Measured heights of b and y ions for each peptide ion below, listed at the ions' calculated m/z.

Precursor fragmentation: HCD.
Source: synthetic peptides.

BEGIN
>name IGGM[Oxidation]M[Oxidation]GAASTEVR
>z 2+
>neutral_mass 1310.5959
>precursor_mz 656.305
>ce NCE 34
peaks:
171.1128   7 = b2
175.1190   20 = y1
228.1343   21 = b3
274.1874   19 = y2
375.1697   16 = b4
403.2299   10 = y3
469.2240   8 = y9++
504.2776   18 = y4
522.2051   1 = b5
542.7417   13 = y10++
571.2524   5 = y11++
579.2265   1 = b6
591.3097   55 = y5
599.7632   7 = y12++
650.2637   2 = b7
662.3468   81 = y6
721.3008   2 = b8
733.3839   32 = y7
790.4053   100 = y8
937.4407   33 = y9
1141.4977   2 = y11
1198.5190   6 = y12
END

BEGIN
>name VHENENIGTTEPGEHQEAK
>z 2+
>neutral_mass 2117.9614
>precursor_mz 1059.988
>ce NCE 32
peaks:
237.1346   97 = b2
366.1772   40 = b3
475.2511   16 = y4
609.2627   21 = b5
612.3100   30 = y5
723.3057   32 = b6
836.3897   43 = b7
895.4268   100 = y8
1010.4537   18 = y18++
1024.4694   15 = y9
1125.5171   23 = y10
1224.5491   20 = b11
1283.5862   49 = y12
1882.8413   20 = y17
END

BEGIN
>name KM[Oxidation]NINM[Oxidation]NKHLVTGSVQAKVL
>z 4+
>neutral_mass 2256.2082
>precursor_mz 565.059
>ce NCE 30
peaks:
132.1019   75 = y1
231.1703   19 = y2
279.6841   15 = y5++
309.1574   9 = b5++
329.2183   13 = y6++
359.2653   28 = y3
381.8514   16 = b9+++
419.5461   23 = b10+++
430.3024   67 = y4
451.7689   11 = y9++
452.5689   23 = b11+++
486.2515   23 = b12+++
503.2646   13 = b4
534.2693   23 = b14+++
558.3610   100 = y5
567.2921   13 = b15+++
572.2735   65 = b9++
617.3076   9 = b5
628.8156   87 = b10++
657.4294   17 = y6
661.3666   11 = y18+++
678.3497   46 = b11++
709.3785   31 = b19+++
728.8736   20 = b12++
757.3843   31 = b13++
800.9003   94 = b14++
850.4346   38 = b15++
902.5306   39 = y9
914.4639   11 = b16++
END

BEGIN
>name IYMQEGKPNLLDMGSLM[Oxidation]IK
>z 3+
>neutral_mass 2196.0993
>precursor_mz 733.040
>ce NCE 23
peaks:
147.1128   8 = y1
277.1547   100 = b2
398.2088   2 = y7++
408.1952   14 = b3
536.2537   13 = b4
587.7999   14 = b10++
607.3484   13 = y5
644.3419   10 = b11++
664.3698   41 = y6
665.2963   11 = b5
674.3542   15 = y12++
701.8554   25 = b12++
738.4017   4 = y13++
766.9124   36 = y14++
795.4103   25 = y7
831.4337   28 = y15++
850.4128   6 = b7
895.4630   45 = y16++
910.4373   64 = y8
960.9832   81 = y17++
1023.5213   13 = y9
1042.5149   19 = y18++
1174.5925   4 = b10
END

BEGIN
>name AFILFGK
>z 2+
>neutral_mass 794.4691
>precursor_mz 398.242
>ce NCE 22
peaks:
147.1128   1 = y1
204.1343   8 = y2
219.1128   40 = b2
289.1891   6 = y5++
332.1969   8 = b3
351.2027   21 = y3
362.7232   8 = y6++
445.2809   1 = b4
464.2867   38 = y4
577.3708   100 = y5
724.4392   12 = y6
END

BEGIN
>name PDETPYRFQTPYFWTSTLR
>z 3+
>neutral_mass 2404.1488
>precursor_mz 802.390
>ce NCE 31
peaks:
175.1190   49 = y1
213.0870   51 = b2
342.1296   36 = b3
443.1772   29 = b4
476.2827   20 = y4
567.7643   14 = b9++
577.3304   35 = y5
585.8007   19 = y9++
763.4097   70 = y6
910.4781   40 = y7
981.9967   100 = y15++
1032.5205   33 = y16++
1073.5415   26 = y8
1097.0419   32 = y17++
1154.5553   48 = y18++
1170.5942   51 = y9
END

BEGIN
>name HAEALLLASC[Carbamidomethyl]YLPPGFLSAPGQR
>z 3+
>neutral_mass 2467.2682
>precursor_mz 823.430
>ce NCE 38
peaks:
175.1190   12 = y1
205.0951   1 = b4++
209.1033   1 = b2
318.1792   3 = b6++
338.1459   14 = b3
374.7213   12 = b7++
409.1830   21 = b4
410.2398   14 = b8++
453.7558   3 = b9++
457.2518   34 = y4
515.2775   26 = y10++
522.2671   38 = b5
528.2889   15 = y5
563.8038   91 = y11++
615.3209   38 = y6
635.3511   66 = b6
728.4050   21 = y7
748.4352   47 = b7
819.4723   29 = b8
875.4734   9 = y8
906.5043   10 = b9
932.4948   21 = y9
1029.5476   44 = y10
1030.5535   27 = y19++
1066.5350   6 = b10
1126.6003   100 = y11
1229.5983   6 = b11
1239.6844   5 = y12
1342.6824   3 = b12
1402.7478   2 = y13
END

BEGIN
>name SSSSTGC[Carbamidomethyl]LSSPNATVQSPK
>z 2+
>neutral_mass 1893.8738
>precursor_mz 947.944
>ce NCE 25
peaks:
147.1128   1 = y1
175.0713   2 = b2
244.1656   22 = y2
262.1034   2 = b3
331.1976   27 = y3
349.1354   2 = b4
450.1831   4 = b5
459.2562   19 = y4
507.2045   3 = b6
558.3246   12 = y5
659.3723   14 = y6
667.2352   6 = b7
694.8456   3 = y13++
723.3563   4 = y14++
730.4094   7 = y7
773.8801   10 = y15++
780.3193   19 = b8
817.3961   10 = y16++
844.4523   2 = y8
860.9122   11 = y17++
867.3513   9 = b9
904.4282   3 = y18++
941.5051   100 = y9
954.3833   10 = b10
1028.5371   60 = y10
1115.5691   89 = y11
1228.6532   35 = y12
1236.5161   3 = b13
1337.5638   2 = b14
1388.6838   15 = y13
1436.6322   3 = b15
1445.7053   26 = y14
1546.7529   7 = y15
1564.6908   4 = b16
1633.7850   2 = y16
1651.7228   4 = b17
END

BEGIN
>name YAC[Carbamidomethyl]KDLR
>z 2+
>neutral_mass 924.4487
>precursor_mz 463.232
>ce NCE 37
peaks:
175.1190   100 = y1
235.1077   17 = b2
288.2030   95 = y2
346.1814   53 = y5++
381.7000   39 = y6++
403.2299   53 = y3
531.3250   55 = y4
691.3556   95 = y5
762.3927   59 = y6
END

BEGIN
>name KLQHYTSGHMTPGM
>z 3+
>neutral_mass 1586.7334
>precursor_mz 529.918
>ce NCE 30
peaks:
150.0583   46 = y1
207.0798   8 = y2
242.1863   2 = b2
254.1555   3 = b4++
304.1326   100 = y3
335.6872   2 = b5++
370.2449   3 = b3
386.2110   6 = b6++
405.1802   6 = y4
507.3038   19 = b4
526.7672   51 = b9++
592.2875   38 = b10++
642.8113   64 = b11++
670.3671   4 = b5
691.3377   3 = b12++
719.8484   38 = b13++
730.3265   5 = y13++
817.3331   3 = y8
915.4683   3 = b8
918.3808   5 = y9
1052.5272   3 = b9
END

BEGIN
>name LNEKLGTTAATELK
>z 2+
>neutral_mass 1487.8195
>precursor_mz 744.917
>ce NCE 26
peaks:
147.1128   12 = y1
228.1343   16 = b2
260.1969   22 = y2
357.1768   27 = b3
389.2395   7 = y3
485.2718   19 = b4
490.2871   6 = y4
561.3243   7 = y5
566.8323   21 = y11++
598.3559   49 = b5
615.3223   2 = b12++
631.3535   29 = y12++
632.3614   7 = y6
655.3774   8 = b6
671.8643   2 = b13++
688.3750   24 = y13++
733.4091   11 = y7
756.4250   5 = b7
834.4567   13 = y8
857.4727   2 = b8
891.4782   100 = y9
928.5098   2 = b9
999.5469   7 = b10
1004.5623   73 = y10
1132.6572   15 = y11
1229.6372   13 = b12
1261.6998   8 = y12
1342.7213   9 = b13
END